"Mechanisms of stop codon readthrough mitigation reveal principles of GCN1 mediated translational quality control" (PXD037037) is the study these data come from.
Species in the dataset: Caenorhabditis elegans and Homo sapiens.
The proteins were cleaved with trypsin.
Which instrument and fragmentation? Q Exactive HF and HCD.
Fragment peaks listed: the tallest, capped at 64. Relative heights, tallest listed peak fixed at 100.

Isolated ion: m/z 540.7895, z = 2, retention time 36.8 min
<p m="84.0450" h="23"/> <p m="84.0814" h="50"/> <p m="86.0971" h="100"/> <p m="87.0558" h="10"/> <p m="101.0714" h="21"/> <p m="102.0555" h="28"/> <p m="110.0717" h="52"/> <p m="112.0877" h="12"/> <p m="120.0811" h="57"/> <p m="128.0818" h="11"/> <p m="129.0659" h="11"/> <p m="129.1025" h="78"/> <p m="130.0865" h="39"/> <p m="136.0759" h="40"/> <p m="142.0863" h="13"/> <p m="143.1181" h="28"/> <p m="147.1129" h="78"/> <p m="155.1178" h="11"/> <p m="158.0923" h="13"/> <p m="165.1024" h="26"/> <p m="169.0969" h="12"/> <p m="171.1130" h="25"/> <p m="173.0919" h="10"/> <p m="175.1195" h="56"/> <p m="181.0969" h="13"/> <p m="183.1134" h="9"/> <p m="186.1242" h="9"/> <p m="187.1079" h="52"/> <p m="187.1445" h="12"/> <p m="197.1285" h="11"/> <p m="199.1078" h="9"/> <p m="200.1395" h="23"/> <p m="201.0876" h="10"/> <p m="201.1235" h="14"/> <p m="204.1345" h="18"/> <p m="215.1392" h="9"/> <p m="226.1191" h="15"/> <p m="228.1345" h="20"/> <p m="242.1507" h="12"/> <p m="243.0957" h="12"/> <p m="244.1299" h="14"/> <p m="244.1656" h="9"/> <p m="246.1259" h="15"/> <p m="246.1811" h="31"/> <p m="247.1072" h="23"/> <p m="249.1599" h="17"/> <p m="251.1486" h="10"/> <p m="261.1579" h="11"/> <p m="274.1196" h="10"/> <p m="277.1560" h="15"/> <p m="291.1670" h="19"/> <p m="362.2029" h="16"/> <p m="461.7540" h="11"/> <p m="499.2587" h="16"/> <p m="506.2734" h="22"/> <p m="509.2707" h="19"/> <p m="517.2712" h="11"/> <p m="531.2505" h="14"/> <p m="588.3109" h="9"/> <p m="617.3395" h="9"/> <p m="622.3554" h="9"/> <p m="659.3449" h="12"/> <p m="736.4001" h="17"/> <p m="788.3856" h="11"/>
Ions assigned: {"K-NH3 immonium": 84.0814, "L/I immonium": 86.0971, "N immonium": 87.0558, "F immonium": 120.0811, "y1-H2O": 129.1025, "y1-NH3": 130.0865, "y1": 147.1129, "y2-H2O": 186.1242, "y2-NH3": 187.1079, "y2": 204.1345, "y3": 291.1670, "y4": 362.2029, "y8++": 461.7540, "y5": 509.2707, "y6": 622.3554, "y7": 736.4001}
Matches: {"TGK(cm)NIFASGK": 0.75}
Measured neutral mass: 1079.564 Da